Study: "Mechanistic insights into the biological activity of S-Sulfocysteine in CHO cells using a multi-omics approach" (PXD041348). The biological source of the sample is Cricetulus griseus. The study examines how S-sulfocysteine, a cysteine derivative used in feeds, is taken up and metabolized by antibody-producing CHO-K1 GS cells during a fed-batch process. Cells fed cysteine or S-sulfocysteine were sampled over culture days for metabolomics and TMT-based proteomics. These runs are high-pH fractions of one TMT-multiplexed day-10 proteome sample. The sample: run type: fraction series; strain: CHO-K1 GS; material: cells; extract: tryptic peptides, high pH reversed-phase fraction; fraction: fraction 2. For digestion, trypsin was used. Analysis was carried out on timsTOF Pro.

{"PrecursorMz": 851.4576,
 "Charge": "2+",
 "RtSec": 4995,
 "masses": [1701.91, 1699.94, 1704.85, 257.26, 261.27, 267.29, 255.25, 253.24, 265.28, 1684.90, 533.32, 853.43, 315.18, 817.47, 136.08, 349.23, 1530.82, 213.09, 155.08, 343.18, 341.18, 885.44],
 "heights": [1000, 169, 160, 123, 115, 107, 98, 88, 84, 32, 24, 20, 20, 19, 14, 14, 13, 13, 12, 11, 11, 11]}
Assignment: [TMTpro]-LDGNLPTQPGETR (tentative)
Precursor neutral mass: 1700.901 Da
What each peak is:
- b2, 533.32
- b5, 817.47
- y8, 885.44
- p, 1701.91